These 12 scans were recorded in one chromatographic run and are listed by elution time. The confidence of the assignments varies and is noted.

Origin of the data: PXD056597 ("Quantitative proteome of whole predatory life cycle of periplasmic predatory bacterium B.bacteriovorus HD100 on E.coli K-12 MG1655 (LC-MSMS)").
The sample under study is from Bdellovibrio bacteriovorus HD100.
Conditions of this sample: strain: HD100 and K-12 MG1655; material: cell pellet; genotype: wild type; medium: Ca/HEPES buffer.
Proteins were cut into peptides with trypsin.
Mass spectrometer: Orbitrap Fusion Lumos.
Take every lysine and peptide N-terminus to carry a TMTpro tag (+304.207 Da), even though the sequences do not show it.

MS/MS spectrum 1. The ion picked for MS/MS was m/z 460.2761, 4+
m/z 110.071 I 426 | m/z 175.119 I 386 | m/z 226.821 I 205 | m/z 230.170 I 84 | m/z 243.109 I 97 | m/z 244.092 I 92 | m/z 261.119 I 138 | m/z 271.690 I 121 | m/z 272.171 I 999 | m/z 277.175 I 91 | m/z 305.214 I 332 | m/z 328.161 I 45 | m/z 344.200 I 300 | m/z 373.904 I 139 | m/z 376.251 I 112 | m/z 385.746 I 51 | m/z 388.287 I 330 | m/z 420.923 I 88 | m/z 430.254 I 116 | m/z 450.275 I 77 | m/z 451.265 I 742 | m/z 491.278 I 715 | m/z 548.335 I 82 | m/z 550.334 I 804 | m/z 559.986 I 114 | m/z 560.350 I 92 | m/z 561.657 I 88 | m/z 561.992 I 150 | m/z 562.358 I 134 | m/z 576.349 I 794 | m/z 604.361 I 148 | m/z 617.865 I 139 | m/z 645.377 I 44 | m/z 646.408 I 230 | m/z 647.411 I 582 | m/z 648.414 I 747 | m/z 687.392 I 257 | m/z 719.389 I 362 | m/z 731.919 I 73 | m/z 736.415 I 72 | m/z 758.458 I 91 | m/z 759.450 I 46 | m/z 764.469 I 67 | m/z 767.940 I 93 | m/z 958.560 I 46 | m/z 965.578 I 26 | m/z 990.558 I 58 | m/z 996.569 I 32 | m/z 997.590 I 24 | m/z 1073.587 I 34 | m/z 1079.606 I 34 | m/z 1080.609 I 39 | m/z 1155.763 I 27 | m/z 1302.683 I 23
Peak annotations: 550.33 = y4, 576.35 = b5 2+, 451.27 = y3, 491.28 = b2, 110.07 = imm. H, 175.12 = y1, 719.39 = b4, 305.21 = intact tag, 344.20 = y5 2+, 687.39 = y5, 604.36 = b3, 373.90 = y6 3+, 617.87 = y7 2+, 430.25 = b6 3+, 376.25 = b1, 560.35 = y6 2+, 548.34 = DK internal, 731.92 = y9 2+
What it could be:
- ADIDKHVYLR: confident
Mods: only the fixed ones
Molecular formula: C71[13C]14H138N18[15N]4O22
Matched intensity: 54%
Bonds covered: 8 of 9
From protein: NAD-dependent malic enzyme (maeA, Q6MJE4)
Protein's organism: Bdellovibrio bacteriovorus

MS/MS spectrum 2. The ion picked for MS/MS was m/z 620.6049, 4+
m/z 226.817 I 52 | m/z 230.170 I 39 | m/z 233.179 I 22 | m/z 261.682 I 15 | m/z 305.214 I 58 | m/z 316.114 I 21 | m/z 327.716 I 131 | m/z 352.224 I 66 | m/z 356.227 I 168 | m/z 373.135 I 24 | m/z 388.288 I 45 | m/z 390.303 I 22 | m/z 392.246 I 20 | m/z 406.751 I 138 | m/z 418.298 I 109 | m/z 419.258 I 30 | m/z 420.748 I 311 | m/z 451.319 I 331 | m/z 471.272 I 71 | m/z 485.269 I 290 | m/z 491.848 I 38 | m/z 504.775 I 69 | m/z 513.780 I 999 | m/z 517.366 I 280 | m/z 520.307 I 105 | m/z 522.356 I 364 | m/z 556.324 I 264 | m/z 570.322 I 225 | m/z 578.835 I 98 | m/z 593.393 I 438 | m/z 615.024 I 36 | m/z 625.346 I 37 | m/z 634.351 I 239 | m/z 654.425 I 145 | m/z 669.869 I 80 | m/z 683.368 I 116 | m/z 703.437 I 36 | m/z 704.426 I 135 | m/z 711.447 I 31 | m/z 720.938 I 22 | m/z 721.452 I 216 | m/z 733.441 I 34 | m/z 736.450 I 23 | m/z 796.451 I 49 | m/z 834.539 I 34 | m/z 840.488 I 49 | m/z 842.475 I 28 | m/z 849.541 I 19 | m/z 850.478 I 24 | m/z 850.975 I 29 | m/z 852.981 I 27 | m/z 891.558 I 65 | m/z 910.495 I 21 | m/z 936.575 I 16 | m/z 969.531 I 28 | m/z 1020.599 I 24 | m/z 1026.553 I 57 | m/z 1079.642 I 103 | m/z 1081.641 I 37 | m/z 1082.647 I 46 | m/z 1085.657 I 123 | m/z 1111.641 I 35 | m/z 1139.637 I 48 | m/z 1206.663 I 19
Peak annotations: 451.32 = y1, 683.37 = b3, 520.31 = b2, 305.21 = intact tag, 796.45 = b4, 491.85 = y3 2+, 419.26 = b1, 842.48 = y9 2+, 720.94 = y7 2+, 910.50 = b5
What it could be:
- NTYLNENTQDKVK: fairly confident
Mods: only the fixed ones
Molecular formula: C90[13C]21H182N22[15N]6O34
Matched intensity: 12%
Bonds covered: 8 of 12
From protein: Uncharacterized protein (Bd3702, Q6MH56)
Protein's organism: Bdellovibrio bacteriovorus

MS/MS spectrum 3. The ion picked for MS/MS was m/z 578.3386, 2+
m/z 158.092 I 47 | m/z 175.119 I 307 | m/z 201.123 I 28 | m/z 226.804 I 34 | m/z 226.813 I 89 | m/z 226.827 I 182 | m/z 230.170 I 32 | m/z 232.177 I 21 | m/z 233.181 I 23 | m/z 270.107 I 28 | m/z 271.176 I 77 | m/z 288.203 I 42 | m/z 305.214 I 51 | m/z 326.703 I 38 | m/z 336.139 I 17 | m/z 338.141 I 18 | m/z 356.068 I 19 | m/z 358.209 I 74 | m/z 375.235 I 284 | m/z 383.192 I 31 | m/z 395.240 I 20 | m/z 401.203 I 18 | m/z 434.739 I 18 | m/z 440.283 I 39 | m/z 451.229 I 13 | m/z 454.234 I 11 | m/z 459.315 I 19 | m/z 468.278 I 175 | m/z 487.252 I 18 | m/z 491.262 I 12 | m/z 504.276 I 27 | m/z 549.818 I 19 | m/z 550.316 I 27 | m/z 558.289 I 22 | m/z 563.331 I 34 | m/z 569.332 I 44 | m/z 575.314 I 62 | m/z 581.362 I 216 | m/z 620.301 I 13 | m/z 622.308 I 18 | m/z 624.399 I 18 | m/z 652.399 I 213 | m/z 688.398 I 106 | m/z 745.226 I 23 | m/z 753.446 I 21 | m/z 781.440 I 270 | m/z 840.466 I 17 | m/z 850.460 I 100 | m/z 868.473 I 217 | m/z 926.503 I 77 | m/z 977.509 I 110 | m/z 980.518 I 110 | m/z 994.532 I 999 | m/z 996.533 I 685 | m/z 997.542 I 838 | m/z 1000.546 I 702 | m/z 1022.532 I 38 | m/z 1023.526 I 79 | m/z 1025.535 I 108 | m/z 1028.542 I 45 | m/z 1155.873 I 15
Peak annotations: 175.12 = y1, 375.24 = y3, 781.44 = b4, 868.47 = b5, 581.36 = b2, 652.40 = b3, 468.28 = b1, 688.40 = y6, 850.46 = b5-H2O, 271.18 = y2-NH3, 358.21 = y3-NH3, 575.31 = y5, 305.21 = intact tag, 158.09 = y1-NH3, 569.33 = prec-H2O 2+, 288.20 = y2, 440.28 = a1, 504.28 = y4, 558.29 = y5-NH3, 753.45 = a4, 401.20 = LAES internal, 624.40 = a3, 487.25 = y4-NH3
What it could be:
- YLAESLR: leaning
- YLAESIR: doubtful
Mass alone cannot separate the I and L versions.

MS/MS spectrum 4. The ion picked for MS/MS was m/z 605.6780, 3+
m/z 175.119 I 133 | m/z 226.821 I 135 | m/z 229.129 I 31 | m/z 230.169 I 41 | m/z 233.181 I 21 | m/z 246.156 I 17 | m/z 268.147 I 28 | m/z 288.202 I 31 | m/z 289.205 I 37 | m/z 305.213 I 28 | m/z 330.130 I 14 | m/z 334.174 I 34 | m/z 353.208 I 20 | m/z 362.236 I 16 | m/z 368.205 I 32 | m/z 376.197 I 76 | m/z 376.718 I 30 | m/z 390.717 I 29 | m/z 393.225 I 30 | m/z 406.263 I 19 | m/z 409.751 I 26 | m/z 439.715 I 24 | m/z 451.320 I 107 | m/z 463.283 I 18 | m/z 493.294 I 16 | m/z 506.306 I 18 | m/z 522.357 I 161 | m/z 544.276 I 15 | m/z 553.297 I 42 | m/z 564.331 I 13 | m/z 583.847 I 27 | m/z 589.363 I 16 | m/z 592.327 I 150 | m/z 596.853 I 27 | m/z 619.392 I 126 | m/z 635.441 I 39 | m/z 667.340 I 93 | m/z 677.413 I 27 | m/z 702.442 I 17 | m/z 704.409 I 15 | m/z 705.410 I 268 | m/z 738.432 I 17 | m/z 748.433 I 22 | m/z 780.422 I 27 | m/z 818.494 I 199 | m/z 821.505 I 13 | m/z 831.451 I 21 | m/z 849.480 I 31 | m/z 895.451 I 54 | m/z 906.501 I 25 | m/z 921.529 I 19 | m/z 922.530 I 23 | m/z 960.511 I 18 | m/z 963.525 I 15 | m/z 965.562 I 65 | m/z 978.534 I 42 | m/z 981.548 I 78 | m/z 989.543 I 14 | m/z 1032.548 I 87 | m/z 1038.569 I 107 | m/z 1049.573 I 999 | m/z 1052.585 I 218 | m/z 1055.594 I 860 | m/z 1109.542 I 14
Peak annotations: 522.36 = y2, 451.32 = y1, 667.34 = b3, 895.45 = b5, 553.30 = b2, 635.44 = y3, 305.21 = intact tag, 780.42 = b4, 831.45 = b5-CH4SO, 406.26 = b1, 1109.54 = b7, 821.51 = y5
What it could be:
- TM(+15.99)NIDVDAIAK: fairly confident
Mods: oxidation on M2
Molecular formula: C66[13C]14H137N15[15N]4O25S
Matched intensity: 12%
Bonds covered: 10 of 10
From protein: Lipopolysaccharide biosynthesis protein (rffA, Q6MLY2)
Protein's organism: Bdellovibrio bacteriovorus
Probably mixed in: GTEIIFAR (2+), giving 175.12 = y1, 246.16 = y2, 393.23 = y3, 463.28 = b2, 506.31 = y4, 592.33 = b3, 619.39 = y5, 705.41 = b4, 748.43 = y6, 818.49 = b5, 849.48 = y7, 965.56 = b6

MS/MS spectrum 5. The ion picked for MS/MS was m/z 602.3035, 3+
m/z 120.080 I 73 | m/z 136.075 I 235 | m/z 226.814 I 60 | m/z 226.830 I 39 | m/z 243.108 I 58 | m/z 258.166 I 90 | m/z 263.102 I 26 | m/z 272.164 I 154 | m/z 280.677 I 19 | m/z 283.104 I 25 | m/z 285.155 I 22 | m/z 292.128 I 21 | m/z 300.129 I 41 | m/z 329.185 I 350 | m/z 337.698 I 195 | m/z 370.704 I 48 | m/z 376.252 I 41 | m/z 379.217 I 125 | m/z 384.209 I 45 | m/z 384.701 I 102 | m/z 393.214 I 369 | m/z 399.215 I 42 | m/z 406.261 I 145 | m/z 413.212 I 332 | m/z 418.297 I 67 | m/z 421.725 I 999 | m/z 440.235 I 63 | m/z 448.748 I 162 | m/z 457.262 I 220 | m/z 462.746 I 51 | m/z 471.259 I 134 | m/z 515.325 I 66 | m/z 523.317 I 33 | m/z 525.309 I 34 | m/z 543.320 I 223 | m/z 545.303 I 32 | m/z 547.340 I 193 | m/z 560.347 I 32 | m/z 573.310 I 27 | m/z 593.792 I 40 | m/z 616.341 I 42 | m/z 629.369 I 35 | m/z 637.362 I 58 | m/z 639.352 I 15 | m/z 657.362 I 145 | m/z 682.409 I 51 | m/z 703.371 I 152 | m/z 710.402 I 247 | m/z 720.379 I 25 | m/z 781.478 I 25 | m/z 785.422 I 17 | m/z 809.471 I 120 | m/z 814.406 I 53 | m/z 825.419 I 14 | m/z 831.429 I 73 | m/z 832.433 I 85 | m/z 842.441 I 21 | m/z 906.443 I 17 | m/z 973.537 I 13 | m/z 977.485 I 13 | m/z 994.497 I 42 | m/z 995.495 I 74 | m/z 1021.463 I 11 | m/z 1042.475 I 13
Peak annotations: 120.08 = imm. F, 637.36 = b3, 376.25 = b1, 523.32 = b2, 573.31 = y5, 720.38 = y6, 906.44 = y8, 1021.46 = y9
What it could be:
- AFNFDGEFNVANR: fairly confident
Mods: only the fixed ones
Molecular formula: C75[13C]7H118N20[15N]2O24
Matched intensity: 4%
Bonds covered: 7 of 12
From protein: Serine protein kinase (prkA, Q6MR70)
Protein's organism: Bdellovibrio bacteriovorus
Probably mixed in: IEYVYQSAEQLR (3+), giving 545.30 = y4, 547.34 = b2, 616.34 = y5, 703.37 = y6, 710.40 = b3, 809.47 = b4, 831.43 = y7, 994.50 = y8

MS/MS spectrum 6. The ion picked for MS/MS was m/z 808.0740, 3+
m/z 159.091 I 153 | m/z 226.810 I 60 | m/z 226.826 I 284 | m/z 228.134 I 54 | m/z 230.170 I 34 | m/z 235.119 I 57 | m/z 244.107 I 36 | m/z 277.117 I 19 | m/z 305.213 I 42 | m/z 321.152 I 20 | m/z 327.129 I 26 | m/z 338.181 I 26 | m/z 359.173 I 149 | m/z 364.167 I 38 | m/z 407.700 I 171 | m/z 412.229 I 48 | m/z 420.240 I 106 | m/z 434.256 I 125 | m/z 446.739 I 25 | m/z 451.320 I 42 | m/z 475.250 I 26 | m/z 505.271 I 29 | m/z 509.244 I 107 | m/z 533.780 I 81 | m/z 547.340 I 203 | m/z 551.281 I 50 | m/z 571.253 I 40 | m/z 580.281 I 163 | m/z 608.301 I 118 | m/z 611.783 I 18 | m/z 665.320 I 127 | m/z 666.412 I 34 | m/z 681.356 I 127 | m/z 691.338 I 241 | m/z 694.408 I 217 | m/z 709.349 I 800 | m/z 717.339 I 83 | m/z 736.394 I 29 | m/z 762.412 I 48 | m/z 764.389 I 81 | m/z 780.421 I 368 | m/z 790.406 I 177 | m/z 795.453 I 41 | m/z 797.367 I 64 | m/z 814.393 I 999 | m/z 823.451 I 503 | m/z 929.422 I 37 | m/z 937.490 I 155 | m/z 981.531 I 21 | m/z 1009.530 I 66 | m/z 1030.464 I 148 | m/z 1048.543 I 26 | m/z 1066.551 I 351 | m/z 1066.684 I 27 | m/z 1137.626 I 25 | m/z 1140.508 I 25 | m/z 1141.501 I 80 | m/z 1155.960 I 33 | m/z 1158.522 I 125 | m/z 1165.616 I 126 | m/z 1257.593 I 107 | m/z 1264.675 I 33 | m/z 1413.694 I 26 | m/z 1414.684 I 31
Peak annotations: 814.39 = y7, 823.45 = b4, 1066.55 = b6, 694.41 = b3, 547.34 = b2, 407.70 = y7 2+, 580.28 = y5, 159.09 = imm. W, 359.17 = y6 2+, 1030.46 = y9, 1165.62 = b7, 1158.52 = y10, 434.26 = b1, 509.24 = y4, 1257.59 = y11, 717.34 = y6, 1141.50 = y10-NH3, 1009.53 = b5, 797.37 = y7-NH3, 235.12 = PH internal, 228.13 = VQ internal, 305.21 = intact tag, 795.45 = a4, 571.25 = y10-NH3 2+, 929.42 = y8, 244.11 = WG internal, 666.41 = a3, 1264.68 = b8, 338.18 = y2, 1048.54 = b6-H2O, 1413.69 = y13, 1140.51 = y10-H2O, 1137.63 = a7, 981.53 = a5, 321.15 = y2-NH3, 277.12 = FE internal
What it could be:
- EIFEWGVVQTDPHAGNYR: confident
Mods: only the fixed ones
Molecular formula: C104[13C]7H161N27[15N]2O32
Matched intensity: 58%
Bonds covered: 15 of 17
From protein: ABC-type transporter (Bd2207, Q6ML16)
Protein's organism: Bdellovibrio bacteriovorus

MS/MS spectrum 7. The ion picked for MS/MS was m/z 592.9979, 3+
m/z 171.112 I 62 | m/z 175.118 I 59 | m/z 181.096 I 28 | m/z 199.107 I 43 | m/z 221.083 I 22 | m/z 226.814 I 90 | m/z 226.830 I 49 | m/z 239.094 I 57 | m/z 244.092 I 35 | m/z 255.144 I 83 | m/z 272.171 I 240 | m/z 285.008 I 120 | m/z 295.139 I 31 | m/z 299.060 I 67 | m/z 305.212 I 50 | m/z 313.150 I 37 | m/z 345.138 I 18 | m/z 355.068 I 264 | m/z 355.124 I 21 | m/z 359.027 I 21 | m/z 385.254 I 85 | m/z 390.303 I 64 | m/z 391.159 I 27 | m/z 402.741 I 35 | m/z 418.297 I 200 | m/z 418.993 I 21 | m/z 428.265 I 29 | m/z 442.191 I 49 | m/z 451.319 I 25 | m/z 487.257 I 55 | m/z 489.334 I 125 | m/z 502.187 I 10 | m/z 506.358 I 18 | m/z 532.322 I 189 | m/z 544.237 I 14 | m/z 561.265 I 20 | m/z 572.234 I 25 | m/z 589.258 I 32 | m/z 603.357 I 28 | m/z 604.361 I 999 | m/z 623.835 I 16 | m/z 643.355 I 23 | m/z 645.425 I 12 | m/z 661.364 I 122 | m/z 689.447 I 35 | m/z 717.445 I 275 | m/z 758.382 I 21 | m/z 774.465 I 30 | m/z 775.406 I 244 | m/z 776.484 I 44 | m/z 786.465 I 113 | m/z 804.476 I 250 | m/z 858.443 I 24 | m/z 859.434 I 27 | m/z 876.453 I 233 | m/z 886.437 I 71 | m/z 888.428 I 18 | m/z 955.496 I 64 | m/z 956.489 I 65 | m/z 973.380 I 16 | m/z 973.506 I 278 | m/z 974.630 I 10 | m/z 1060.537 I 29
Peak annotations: 604.36 = b3, 973.51 = y8, 717.45 = b4, 804.48 = b5, 775.41 = y6, 272.17 = y2, 876.45 = y7, 418.30 = b1, 532.32 = y4, 489.33 = b2, 661.36 = y5, 786.47 = b5-H2O, 385.25 = y3, 255.14 = y2-NH3, 390.30 = a1, 955.50 = y8-H2O, 171.11 = PT-CO internal, 175.12 = y1, 487.26 = y8 2+, 305.21 = intact tag, 442.19 = PTNE internal, 776.48 = a5, 199.11 = PT internal, 313.15 = PTN internal, 244.09 = NE internal, 689.45 = a4, 589.26 = PTNEF internal, 295.14 = PTN-H2O internal, 1060.54 = y9, 181.10 = PT-H2O internal, 391.16 = NEF internal, 859.43 = y7-NH3, 858.44 = y7-H2O, 643.36 = y5-H2O, 758.38 = y6-NH3, 345.14 = TNE internal
What it could be:
- IADLSPTNEFIPR: confident
Mods: only the fixed ones
Molecular formula: C74[13C]7H130N18[15N]2O24
Matched intensity: 78%
Bonds covered: 12 of 12
From protein: Glycine dehydrogenase (decarboxylating) (gcvP, Q6MPZ6)
Protein's organism: Bdellovibrio bacteriovorus

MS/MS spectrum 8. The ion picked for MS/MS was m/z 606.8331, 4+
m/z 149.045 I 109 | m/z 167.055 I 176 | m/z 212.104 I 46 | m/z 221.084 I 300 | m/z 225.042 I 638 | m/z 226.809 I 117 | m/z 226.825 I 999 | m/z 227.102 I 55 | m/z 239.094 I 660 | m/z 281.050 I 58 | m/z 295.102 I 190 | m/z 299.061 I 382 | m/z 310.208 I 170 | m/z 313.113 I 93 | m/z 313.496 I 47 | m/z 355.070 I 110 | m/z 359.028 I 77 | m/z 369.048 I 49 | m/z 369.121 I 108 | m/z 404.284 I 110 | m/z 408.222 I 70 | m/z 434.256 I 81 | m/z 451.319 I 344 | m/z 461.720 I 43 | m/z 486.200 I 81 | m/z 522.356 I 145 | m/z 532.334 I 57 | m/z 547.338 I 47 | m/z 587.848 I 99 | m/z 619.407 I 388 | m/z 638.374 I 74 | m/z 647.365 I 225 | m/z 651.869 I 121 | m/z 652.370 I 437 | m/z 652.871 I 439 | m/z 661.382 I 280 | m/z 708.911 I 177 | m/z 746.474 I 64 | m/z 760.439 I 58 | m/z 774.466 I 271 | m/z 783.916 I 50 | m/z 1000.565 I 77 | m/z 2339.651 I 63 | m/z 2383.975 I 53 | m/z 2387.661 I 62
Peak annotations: 619.41 = y3, 451.32 = y1, 661.38 = b3, 774.47 = b4, 647.37 = y10 2+, 310.21 = y3 2+, 522.36 = y2, 434.26 = b1, 486.20 = PEMQ internal, 1000.57 = b6, 746.47 = a4, 547.34 = b2
What it could be:
- EINLPEMQAGSSIMPAK: confident
Mods: only the fixed ones
Molecular formula: C93[13C]14H180N22[15N]4O32S2
Matched intensity: 26%
Bonds covered: 9 of 16
From protein: Aspartate ammonia-lyase (aspA, Q6MJC4)
Protein's organism: Bdellovibrio bacteriovorus

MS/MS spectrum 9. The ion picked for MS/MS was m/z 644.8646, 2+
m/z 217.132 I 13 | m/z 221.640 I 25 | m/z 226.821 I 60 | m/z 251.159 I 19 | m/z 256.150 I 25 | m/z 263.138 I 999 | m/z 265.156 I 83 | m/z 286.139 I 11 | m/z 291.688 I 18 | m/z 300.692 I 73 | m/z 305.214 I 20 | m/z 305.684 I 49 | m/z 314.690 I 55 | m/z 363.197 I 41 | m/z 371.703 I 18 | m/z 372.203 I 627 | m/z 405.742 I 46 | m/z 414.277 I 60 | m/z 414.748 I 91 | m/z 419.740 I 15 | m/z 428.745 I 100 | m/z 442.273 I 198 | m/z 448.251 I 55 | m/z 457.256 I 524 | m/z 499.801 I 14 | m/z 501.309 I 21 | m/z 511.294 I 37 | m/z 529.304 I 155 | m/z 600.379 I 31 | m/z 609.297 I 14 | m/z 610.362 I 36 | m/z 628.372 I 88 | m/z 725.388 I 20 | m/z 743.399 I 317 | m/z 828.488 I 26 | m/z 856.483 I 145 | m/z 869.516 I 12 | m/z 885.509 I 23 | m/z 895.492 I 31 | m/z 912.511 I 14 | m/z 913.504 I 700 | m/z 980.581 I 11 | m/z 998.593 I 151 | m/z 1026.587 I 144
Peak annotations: 263.14 = y2, 913.50 = b6, 372.20 = b4 2+, 457.26 = b6 2+, 743.40 = b4, 442.27 = b1, 529.30 = b2, 998.59 = a7, 856.48 = b5, 1026.59 = b7, 428.75 = b5 2+, 628.37 = b3, 414.28 = a1, 448.25 = b6-H2O 2+, 363.20 = b4-H2O 2+, 511.29 = b2-H2O, 610.36 = b3-H2O, 600.38 = a3, 895.49 = b6-H2O, 828.49 = a5, 885.51 = a6, 501.31 = a2, 305.21 = intact tag, 725.39 = b4-H2O, 419.74 = b5-H2O 2+, 286.14 = DLG internal
What it could be:
- HSVDLGIPF: confident
Mods: only the fixed ones
Molecular formula: C54[13C]7H94N12[15N]2O16
Matched intensity: 88%
Bonds covered: 7 of 8
From protein: Transporter (Bd3770, Q6MGZ4)
Protein's organism: Bdellovibrio bacteriovorus

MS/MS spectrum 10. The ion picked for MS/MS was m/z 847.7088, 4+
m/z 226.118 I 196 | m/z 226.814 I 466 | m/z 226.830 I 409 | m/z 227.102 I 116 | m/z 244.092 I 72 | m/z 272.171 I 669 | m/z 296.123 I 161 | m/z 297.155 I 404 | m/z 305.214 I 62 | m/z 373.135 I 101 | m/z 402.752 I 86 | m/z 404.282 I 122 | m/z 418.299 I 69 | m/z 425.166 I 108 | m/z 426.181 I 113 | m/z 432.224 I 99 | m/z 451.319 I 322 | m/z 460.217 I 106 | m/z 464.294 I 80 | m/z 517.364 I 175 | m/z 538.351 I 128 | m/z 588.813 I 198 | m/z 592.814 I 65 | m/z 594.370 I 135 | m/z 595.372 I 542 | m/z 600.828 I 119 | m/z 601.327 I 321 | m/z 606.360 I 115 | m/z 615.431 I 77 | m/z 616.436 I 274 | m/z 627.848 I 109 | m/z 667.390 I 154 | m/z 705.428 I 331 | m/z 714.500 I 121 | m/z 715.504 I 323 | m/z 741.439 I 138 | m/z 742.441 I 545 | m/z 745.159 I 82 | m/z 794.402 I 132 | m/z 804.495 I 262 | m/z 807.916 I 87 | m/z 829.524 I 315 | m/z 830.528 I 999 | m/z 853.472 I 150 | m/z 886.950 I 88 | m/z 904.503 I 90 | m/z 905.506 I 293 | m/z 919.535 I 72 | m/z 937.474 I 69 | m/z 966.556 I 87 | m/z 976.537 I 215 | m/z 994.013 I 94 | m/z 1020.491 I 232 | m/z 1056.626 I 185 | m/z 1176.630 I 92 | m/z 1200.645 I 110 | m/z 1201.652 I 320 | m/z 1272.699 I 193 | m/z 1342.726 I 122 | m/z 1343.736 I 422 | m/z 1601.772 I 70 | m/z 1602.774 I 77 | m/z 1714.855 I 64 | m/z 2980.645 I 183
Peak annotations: 272.17 = y2, 705.43 = b4, 804.50 = b5, 1272.70 = y8, 606.36 = b3, 627.85 = y8-H2O 2+, 1176.63 = b8, 919.54 = b6, 418.30 = b1, 1714.86 = y12, 305.21 = intact tag
What it could be:
- IGMVVDQELLITGTPDETKNHTDPR: fairly confident
Mods: only the fixed ones
Molecular formula: C134[13C]14H245N35[15N]4O48S
Matched intensity: 16%
Bonds covered: 9 of 24
From protein: ABC transporter, ATP-binding protein (Bd3807, Q6MGW2)
Protein's organism: Bdellovibrio bacteriovorus

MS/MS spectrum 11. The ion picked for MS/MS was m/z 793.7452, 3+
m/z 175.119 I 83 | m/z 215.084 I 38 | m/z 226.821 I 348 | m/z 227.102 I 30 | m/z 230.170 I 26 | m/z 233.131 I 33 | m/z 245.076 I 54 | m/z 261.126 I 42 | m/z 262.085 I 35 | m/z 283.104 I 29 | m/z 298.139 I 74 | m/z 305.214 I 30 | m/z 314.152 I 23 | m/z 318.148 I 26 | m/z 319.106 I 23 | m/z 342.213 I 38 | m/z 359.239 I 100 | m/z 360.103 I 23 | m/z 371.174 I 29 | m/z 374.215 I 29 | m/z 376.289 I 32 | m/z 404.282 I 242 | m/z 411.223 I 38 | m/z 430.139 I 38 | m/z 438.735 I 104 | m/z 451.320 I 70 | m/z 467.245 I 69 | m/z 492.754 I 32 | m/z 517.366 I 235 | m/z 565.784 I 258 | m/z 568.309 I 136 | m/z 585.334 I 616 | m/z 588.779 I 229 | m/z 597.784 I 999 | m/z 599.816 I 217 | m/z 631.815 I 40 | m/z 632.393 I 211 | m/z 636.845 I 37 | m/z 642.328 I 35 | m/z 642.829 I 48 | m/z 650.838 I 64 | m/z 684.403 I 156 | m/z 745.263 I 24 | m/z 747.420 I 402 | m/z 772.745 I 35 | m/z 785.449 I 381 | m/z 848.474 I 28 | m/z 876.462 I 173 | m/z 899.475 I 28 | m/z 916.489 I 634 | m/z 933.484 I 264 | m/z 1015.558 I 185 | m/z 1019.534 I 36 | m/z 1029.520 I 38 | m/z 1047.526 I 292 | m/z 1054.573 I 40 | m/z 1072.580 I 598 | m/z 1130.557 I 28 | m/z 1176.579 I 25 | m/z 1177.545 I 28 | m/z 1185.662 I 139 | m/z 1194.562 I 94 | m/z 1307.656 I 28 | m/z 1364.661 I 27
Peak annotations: 916.49 = y8, 585.33 = y5, 1072.58 = y10, 747.42 = b4, 785.45 = y7, 1047.53 = b7, 933.48 = b6, 404.28 = b1, 517.37 = b2, 632.39 = b3, 1015.56 = y9, 876.46 = b5, 684.40 = y6, 1185.66 = y11, 568.31 = y5-NH3, 359.24 = y3, 1194.56 = b8, 175.12 = y1, 298.14 = PEA internal, 245.08 = DE internal, 261.13 = M(+15.99)L internal, 1054.57 = y10-H2O, 342.21 = y3-NH3, 411.22 = PEAL internal, 1029.52 = b7-H2O, 1019.53 = a7, 262.09 = NM(+15.99) internal, 233.13 = M(+15.99)L-CO internal, 376.29 = a1, 305.21 = intact tag, 227.10 = PE internal, 1307.66 = b9, 1130.56 = b8-CH4SO, 1364.66 = b10, 318.15 = M(+15.99)LG internal, 319.11 = GNM(+15.99) internal, 360.10 = DDE internal
What it could be:
- VIDDEGNM(+15.99)LGVMTVPEALR: confident
Mods: oxidation on M8
Molecular formula: C95[13C]7H172N24[15N]2O34S2
Matched intensity: 66%
Bonds covered: 16 of 18
From protein: Translation initiation factor IF-3 (infC, A0A1Z3N990)
Protein's organism: Bdellovibrio bacteriovorus

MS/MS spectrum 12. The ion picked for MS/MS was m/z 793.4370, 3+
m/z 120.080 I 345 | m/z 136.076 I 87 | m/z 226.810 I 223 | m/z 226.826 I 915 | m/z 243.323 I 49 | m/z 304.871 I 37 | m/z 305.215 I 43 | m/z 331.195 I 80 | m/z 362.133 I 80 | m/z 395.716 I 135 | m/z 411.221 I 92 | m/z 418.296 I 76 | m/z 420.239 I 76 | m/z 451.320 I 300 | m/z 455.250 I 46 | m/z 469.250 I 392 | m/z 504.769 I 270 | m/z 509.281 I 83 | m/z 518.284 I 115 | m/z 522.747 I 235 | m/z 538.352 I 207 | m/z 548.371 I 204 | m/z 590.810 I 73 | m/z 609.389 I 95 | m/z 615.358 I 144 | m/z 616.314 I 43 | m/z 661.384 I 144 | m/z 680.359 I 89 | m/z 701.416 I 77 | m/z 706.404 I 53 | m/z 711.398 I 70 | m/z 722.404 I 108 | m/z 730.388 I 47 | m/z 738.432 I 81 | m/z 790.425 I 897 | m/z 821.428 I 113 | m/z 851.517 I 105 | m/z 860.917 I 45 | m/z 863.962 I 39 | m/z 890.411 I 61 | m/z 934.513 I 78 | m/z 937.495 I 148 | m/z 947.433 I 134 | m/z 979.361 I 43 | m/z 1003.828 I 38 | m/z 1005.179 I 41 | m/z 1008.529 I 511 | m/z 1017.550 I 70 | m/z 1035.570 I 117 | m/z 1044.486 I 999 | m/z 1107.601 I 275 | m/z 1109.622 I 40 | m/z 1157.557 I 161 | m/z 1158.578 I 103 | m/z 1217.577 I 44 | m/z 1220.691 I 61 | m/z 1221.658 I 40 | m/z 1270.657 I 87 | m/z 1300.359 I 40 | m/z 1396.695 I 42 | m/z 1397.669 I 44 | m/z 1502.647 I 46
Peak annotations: 451.32 = y1, 538.35 = y2, 1035.57 = b7, 821.43 = b5, 851.52 = y5, 609.39 = y3, 136.08 = imm. Y, 738.43 = y4, 934.51 = b6, 1017.55 = b7-H2O, 706.40 = b4, 1397.67 = b10-NH3, 305.22 = intact tag, 1396.70 = b10-H2O
What it could be:
- SSLNDLTYESILEASK: fairly confident
Mods: only the fixed ones
Molecular formula: C92[13C]14H174N20[15N]4O36
Matched intensity: 15%
Bonds covered: 9 of 15
From protein: J domain-containing protein (Bd3790, Q6MGX9)
Protein's organism: Bdellovibrio bacteriovorus